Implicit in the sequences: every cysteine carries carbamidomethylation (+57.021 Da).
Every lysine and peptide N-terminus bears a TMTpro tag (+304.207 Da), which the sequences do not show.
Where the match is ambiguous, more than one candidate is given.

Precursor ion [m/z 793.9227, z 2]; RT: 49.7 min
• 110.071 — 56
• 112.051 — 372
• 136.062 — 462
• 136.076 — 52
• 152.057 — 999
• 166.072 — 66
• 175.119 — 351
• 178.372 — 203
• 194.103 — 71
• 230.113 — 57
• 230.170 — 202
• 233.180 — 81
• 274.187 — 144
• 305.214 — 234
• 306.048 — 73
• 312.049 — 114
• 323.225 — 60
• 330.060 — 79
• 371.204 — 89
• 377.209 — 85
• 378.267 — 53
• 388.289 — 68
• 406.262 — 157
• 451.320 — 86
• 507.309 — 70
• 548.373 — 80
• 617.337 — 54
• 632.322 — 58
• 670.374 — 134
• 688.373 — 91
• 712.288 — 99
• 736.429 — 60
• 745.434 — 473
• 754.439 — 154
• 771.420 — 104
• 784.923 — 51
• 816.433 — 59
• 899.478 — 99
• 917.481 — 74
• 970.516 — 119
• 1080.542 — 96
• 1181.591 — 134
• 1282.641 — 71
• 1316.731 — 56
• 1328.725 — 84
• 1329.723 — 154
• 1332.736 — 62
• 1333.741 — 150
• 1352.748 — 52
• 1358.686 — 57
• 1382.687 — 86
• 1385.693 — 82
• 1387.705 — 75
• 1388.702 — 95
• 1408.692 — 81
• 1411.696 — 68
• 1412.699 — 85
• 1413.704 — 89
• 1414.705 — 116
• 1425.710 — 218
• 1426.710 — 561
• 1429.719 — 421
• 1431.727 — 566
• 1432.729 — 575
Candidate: TTYTQATQNVR
Match probability: 99%
Monoisotopic mass: 1585.8385 Da
Share of listed intensity explained: 22%
Observed mass: 1585.831 Da
Order not shown by the fragments: T7-N9
Labelled peaks: 136.08: imm. Y, 175.12: y1, 274.19: y2, 305.21: intact tag, 371.20: y3-NH3, 378.27: a1, 406.26: b1, 507.31: b2, 617.34: y5, 670.37: b3, 688.37: y6, 771.42: b4, 784.92: precursor-H2O++, 816.43: y7, 899.48: b5, 917.48: y8, 970.52: b6, 1080.54: y9, 1181.59: y10

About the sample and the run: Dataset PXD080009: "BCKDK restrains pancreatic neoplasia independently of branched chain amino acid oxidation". The sample is from Mus musculus. Sample details: material: pancreas tissue; extract: phosphopeptide enrichment (Fe-NTA). Proteins were digested with trypsin. Spectra from Orbitrap Fusion Lumos, fragmentation method HCD.